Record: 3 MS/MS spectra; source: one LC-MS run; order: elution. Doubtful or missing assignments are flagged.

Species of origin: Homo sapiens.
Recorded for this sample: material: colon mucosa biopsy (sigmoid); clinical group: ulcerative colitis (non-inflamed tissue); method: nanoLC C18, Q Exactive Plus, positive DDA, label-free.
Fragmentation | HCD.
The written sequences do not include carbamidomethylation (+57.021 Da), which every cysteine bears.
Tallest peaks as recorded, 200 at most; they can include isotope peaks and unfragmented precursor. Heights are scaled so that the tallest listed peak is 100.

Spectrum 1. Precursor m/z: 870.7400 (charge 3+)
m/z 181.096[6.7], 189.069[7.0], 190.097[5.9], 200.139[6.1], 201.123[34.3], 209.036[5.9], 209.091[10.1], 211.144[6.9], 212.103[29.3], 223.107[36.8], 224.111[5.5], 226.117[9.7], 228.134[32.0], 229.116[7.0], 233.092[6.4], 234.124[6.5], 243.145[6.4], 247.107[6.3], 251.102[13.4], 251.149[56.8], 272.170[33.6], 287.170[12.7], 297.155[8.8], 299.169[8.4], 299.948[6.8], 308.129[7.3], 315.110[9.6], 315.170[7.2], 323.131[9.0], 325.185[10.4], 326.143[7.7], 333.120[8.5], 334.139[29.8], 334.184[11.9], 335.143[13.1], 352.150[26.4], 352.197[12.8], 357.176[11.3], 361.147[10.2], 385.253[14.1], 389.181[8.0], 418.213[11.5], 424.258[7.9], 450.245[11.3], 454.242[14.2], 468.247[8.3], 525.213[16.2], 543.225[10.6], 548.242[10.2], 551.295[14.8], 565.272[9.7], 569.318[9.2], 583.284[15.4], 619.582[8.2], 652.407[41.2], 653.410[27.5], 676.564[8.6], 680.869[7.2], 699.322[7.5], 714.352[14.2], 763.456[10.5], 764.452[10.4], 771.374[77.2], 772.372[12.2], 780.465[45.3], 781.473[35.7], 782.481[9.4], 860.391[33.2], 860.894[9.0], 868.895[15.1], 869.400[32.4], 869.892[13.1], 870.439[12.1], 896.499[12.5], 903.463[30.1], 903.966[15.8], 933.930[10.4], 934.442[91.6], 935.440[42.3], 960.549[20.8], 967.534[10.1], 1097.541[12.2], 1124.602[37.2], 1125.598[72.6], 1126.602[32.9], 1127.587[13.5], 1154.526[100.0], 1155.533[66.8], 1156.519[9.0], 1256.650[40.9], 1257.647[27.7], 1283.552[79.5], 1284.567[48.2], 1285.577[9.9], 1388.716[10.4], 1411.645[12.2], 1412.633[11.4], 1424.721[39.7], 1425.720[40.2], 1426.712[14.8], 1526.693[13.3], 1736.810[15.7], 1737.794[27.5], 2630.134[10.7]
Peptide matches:
1) [Carbamyl]-GSGLNLCEPNNKEGYYGYTGAFR (90%)
Chemical formula: C113H164N32O38S; Calculated monoisotopic mass: 2609.1605 Da; Bond coverage: 9 of 22; Organism: Homo sapiens; Measured neutral mass: 2609.198 Da
Labelled peaks: y10 1154.526 | y8 934.442 | y11 1283.552 | y7 771.374 | y10+i 1155.533 | y8+i 935.440 | y15-NH3²⁺ 860.391 | y15 1736.810 | internal PNNKE 583.284 | y15²⁺ 868.895 | y5 551.295 | y6 714.352 | internal PNNK 454.242 | y12 1411.645 | y7+i 772.372 | y4 450.245 | y15-NH3²⁺+i 860.894 | internal PNN 326.143

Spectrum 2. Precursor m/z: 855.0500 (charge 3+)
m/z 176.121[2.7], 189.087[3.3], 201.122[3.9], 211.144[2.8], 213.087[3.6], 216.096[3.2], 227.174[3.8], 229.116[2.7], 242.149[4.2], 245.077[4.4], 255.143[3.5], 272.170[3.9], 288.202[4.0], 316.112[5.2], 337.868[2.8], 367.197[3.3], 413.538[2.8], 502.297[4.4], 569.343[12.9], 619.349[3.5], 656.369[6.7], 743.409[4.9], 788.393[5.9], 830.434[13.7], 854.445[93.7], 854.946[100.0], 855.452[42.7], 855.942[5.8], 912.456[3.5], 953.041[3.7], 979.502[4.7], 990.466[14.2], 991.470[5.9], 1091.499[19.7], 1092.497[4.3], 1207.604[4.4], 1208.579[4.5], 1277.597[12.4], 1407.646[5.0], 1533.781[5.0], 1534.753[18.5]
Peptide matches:
1) STDEANTYFKEWTCSSSPSLPR (90%)
Chemical formula: C110H163N29O40S; Calculated monoisotopic mass: 2562.1333 Da; Bond coverage: 10 of 21; Organism: Homo sapiens; Measured neutral mass: 2562.128 Da
Labelled peaks: y10 1091.499 | y13 1534.753 | y9 990.466 | y8 830.434 | y5 569.343 | y11 1277.597 | y6 656.369 | y9+i 991.470 | internal DEA 316.112 | y7 743.409 | internal DE 245.077 | y10+i 1092.497 | y2 272.170 | internal SL 201.122 | y2-NH3 255.143 | b2 189.087 | internal NT 216.096 | internal LP 211.144

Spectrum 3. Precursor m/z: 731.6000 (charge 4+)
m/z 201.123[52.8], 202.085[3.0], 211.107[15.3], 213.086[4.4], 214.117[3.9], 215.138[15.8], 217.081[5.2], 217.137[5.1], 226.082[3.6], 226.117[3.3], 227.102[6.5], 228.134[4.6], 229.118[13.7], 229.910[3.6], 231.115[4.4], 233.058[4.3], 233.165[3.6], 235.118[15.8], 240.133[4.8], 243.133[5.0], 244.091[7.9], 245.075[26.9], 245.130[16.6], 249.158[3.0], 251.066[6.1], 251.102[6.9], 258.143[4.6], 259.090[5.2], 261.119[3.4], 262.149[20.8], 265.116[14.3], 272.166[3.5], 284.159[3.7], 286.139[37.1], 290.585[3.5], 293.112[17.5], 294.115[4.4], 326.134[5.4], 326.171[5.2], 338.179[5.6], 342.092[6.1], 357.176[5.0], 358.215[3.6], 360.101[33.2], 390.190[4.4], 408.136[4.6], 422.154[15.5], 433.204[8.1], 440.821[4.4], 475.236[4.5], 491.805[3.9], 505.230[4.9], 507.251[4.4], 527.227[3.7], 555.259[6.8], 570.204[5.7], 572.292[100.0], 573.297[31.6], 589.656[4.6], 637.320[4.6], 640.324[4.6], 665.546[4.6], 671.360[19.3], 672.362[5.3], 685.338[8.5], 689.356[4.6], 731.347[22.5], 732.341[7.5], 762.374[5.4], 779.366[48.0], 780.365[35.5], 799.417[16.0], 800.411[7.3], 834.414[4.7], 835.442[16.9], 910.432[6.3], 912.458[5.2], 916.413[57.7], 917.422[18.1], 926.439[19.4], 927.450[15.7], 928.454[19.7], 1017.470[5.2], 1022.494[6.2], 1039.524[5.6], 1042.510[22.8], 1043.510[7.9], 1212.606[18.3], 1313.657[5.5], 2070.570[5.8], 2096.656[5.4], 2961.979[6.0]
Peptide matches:
1) EVDEDYIQDKFNLTGLNEQVPHYR selected as M+1 (75%)
2) EVDEDYIQDKFN[Deamidated]LTGLNEQVPHYR (10%)
3) EVDEDYIQ[Deamidated]DKFNLTGLNEQVPHYR (5%)
Organism: Homo sapiens; Measured neutral mass: 2922.371 Da (M+1 peak)
Labelled peaks (best match): y4 572.292 | a2 201.123 | internal DED 360.101 | y4+i 573.297 | y8 1042.510 | parent⁴⁺ 731.347 | y7 928.454 | y5 671.360 | y10 1212.606 | y6 799.417 | b2-H2O 211.107 | b2 229.118 | y8+i 1043.510 | y4-NH3 555.259 | internal DED-H2O 342.092 | b5-H2O 570.204 | y2 338.179 | y11 1313.657 | b3-H2O 326.134 | y13-NH3²⁺ 762.374 | y5+i 672.362 | internal IQD 357.176 | internal EDY 408.136 | y3 475.236